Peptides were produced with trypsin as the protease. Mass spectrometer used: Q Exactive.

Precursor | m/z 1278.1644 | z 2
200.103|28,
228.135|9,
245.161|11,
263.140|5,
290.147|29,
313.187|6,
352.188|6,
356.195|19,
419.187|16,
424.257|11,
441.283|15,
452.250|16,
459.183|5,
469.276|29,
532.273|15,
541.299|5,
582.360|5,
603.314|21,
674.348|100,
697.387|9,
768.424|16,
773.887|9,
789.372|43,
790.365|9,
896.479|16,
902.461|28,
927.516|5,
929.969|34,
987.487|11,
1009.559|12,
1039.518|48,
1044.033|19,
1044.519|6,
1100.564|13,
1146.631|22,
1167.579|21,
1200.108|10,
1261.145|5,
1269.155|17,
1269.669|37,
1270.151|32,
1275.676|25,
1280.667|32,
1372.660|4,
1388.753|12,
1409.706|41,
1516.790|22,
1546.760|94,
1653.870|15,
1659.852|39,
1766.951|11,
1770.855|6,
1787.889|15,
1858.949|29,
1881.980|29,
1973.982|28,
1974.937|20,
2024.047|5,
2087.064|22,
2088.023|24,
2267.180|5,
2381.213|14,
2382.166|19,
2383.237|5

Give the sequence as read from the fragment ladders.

The neutral mass is 2554.314 Da for the 2+ precursor at m/z 1278.1644.

y series | from C-terminus | start H2O + H+ (19.018):
y2 290.147: +271.129 = maybe D + R; order not shown
y3 419.187: +129.040 = E
y4 532.273: +113.086 = L/I
y5 603.314: +71.041 = A
y6 674.348: +71.034 = A
y7 789.372: +115.024 = D
y8 902.461: +113.089 = L/I
y9 1039.518: +137.057 = H
y10 1167.579: +128.061 = Q
y11 1280.667: +113.088 = L/I
y12 1409.706: +129.039 = E
y13 1546.760: +137.054 = H
y14 1659.852: +113.092 = L/I
y16 1858.949: +199.097 = maybe A + Q; order not shown
y17 1973.982: +115.033 = D
y18 2087.064: +113.082 = L/I
Last y -> MH+ (whole peptide): 468.26 = a gap that this step does not resolve

b ladder (N-terminus first), start = proton (1.007):
b(n) 228.135: +227.128 = maybe A + R, or L/I + N, or Q + V; order not shown
b(n) 356.195: +128.060 = Q
b(n) 469.276: +113.081 = L/I
b(n) 582.360: +113.084 = L/I
b(n) 697.387: +115.027 = D
b(n) 768.424: +71.037 = A
b(n) 896.479: +128.055 = Q
b(n) 1009.559: +113.080 = L/I
b(n) 1146.631: +137.072 = H
b(n) 1275.676: +129.045 = E
b(n) 1388.753: +113.077 = L/I
b(n) 1653.870: +265.117 = maybe H + Q; order not shown
b(n) 1766.951: +113.081 = L/I
b(n) 1881.980: +115.029 = D
b(n) 2024.047: +142.067 = tentatively A + A
b(n) 2381.213: +357.166 = a gap that this step does not resolve
From the last b ion up to MH+ less water: 156.10 = R

Given the precursor mass, the b ion at 2381.213 and the y ion at 290.147 break bonds that are 115.03 apart: D

The steps fix <227.128>QLLDAQLHELQHLDAALEDR, where a mass stands for residues that they leave open. Read L as L or I.

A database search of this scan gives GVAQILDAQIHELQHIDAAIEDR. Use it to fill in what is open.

GVA weighs 227.127, for the gap of 227.128.
Total: 2554.314 Da calculated, 2554.314 Da from the precursor.

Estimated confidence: 99%
Fragment assignments: {"200.103": "AQ internal", "228.135": "b3+", "290.147": "y2+", "313.187": "AQI internal", "356.195": "b4+", "419.187": "y3+", "441.283": "a5+", "452.250": "b5-NH3+", "469.276": "b5+", "532.273": "y4+", "582.360": "b6+", "603.314": "y5+", "674.348": "y6+", "697.387": "b7+", "768.424": "b8+", "773.887": "y13++", "789.372": "y7+", "896.479": "b9+", "902.461": "y8+", "929.969": "y16++", "987.487": "y17++", "1009.559": "b10+", "1039.518": "y9+", "1044.033": "y18++", "1100.564": "y19++", "1146.631": "b11+", "1167.579": "y10+", "1200.108": "y21++", "1269.155": "parent-H2O++", "1269.669": "parent-NH3++", "1275.676": "b12+", "1280.667": "y11+", "1388.753": "b13+", "1409.706": "y12+", "1516.790": "b14+", "1546.760": "y13+", "1653.870": "b15+", "1659.852": "y14+", "1766.951": "b16+", "1770.855": "y15-NH3+", "1787.889": "y15+", "1858.949": "y16+", "1881.980": "b17+", "1973.982": "y17+", "2024.047": "b19+", "2087.064": "y18+", "2381.213": "b22+", "2382.166": "y21-NH3+"}